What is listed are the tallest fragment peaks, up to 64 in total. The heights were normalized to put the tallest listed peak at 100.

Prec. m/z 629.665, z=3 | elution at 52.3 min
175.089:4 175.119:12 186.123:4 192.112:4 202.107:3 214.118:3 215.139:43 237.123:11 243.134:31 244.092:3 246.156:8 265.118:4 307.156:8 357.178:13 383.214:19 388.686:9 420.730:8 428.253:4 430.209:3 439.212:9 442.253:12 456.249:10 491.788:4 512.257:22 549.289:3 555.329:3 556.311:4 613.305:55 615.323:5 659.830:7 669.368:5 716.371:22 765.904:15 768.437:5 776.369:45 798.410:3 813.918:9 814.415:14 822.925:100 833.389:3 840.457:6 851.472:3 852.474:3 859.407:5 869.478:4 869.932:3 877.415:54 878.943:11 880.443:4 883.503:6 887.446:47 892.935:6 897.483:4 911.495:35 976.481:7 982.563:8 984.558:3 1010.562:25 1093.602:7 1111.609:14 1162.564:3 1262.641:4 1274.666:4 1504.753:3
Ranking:
1. LENVIRDAVTYTEHAR - 99%
Modifications: none
Theoretical neutral mass: 1885.9646 Da
Share of listed intensity explained: 88%
Bonds covered: 14 of 15
Neutral mass: 1885.973 Da
Cleavage: one end was not made by the enzyme
Fragment annotation:
175.12: y_1+
186.12: internal NV-CO
192.11: y_3++
214.12: internal NV
215.14: a_2+
237.12: internal TY-CO
243.13: b_2+
244.09: internal EN
246.16: y_2+
265.12: internal TY
307.16: y_5++
357.18: b_3+
383.21: y_3+
388.69: y_6++
420.73: b_7++
428.25: a_4+
430.21: y_7-H2O++
439.21: y_7++
456.25: b_4+
512.26: y_4+
556.31: b_10++
613.31: y_5+
659.83: y_11++
716.37: y_12++
765.90: y_13++
776.37: y_6+
813.92: y_14-H2O++
814.42: y_14-NH3++
822.93: y_14++
840.46: b_7+
859.41: y_7-H2O+
877.42: y_7+
883.50: a_8+
887.45: y_15++
911.50: b_8+
976.48: y_8+
982.56: a_9+
1010.56: b_9+
1093.60: b_10-H2O+
1111.61: b_10+
1274.67: b_11+
1504.75: b_13+

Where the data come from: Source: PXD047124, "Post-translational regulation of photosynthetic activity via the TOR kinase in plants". The sample comes from Nicotiana benthamiana. Sample details: material: leaf. The peptides result from digestion with trypsin. For these measurements the instrument was Q Exactive and fragmentation was done by HCD.